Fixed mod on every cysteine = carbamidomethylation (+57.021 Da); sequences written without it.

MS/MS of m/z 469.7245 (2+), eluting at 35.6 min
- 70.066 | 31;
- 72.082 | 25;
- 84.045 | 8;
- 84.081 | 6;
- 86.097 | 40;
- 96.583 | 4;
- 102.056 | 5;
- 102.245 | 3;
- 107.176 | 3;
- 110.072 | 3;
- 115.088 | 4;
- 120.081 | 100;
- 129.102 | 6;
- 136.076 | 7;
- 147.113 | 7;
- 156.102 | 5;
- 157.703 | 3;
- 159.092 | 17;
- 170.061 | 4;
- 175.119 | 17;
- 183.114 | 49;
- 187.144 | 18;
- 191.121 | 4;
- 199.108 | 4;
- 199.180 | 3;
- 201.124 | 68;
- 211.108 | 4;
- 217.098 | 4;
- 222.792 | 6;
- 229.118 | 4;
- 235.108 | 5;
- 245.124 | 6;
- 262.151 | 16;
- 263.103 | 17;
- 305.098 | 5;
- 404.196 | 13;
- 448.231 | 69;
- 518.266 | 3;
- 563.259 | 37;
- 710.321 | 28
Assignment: EVFDWSR 99%
Calculated mass: 937.4294 Da | Explained intensity: 64% | Bond coverage: 5 of 6 | Neutral mass: 937.434 Da | Residues the ladder does not order: E1-V2
Annotated peaks: 175.119: y1 +R, 262.151: y2 +S, 448.231: y3 +W, 563.259: y4 +D, 710.321: y5 +F, 229.118: b2 +EV, 245.124: y2-NH3, 211.108: b2-H2O, 102.056: a1, 201.124: a2, 235.108: internal FD-CO, 263.103: internal FD, 72.082: immonium V, 84.045: immonium E-H2O, 120.081: immonium F, 159.092: immonium W

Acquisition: The sample material stems from Sordaria macrospora. Sample details: genotype: wild type; medium: SWG medium. Peptides were produced with trypsin as the protease. Tandem mass spectra were obtained on Q Exactive HF by means of HCD fragmentation.